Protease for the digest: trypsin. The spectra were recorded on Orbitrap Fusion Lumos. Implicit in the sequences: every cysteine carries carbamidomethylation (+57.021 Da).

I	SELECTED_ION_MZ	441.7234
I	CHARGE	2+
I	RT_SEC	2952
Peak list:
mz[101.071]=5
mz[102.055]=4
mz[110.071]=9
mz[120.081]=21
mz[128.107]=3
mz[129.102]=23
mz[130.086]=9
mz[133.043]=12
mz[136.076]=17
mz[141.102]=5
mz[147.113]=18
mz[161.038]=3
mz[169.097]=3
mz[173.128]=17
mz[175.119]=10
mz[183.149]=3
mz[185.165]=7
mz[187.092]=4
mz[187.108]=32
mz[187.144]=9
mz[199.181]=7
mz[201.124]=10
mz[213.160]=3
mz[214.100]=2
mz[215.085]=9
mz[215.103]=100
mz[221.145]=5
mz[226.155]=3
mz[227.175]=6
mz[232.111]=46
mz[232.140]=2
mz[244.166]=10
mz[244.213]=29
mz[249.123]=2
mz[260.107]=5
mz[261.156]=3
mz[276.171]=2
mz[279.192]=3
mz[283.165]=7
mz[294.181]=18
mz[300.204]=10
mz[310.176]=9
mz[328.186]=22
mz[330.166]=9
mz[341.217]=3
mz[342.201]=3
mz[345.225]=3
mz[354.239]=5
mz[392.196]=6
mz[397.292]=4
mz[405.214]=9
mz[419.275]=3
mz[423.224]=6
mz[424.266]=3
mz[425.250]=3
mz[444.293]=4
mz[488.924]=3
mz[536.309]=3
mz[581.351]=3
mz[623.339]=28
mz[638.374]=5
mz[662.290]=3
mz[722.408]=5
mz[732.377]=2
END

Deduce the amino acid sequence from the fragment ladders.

The uncharged mass of the precursor at m/z 441.7234 (2+) is 881.432 Da.

Here is the y series, read from the C-terminus and starting from water plus a proton (19.018):
y1 147.113: +128.095 = K
y2 294.181: +147.068 = F
y3 423.224: +129.043 = E
y4 536.309: +113.085 = L/I
y5 623.339: +87.030 = S
y6 722.408: +99.069 = V
Between the last y ion and the whole peptide (MH+): 160.03 = C(+57.02)

CVSIEFK matches; calculated mass 881.432 Da. Note that the steps do not separate L from I.

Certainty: 99%
Fragment matches:
102.055	E immonium
120.081	F immonium
129.102	y1-H2O
130.086	y1-NH3
133.043	a1
147.113	y1
232.111	a2
260.107	b2
276.171	y2-H2O
294.181	y2
330.166	internal SIE
405.214	y3-H2O
423.224	y3
536.309	y4
623.339	y5
722.408	y6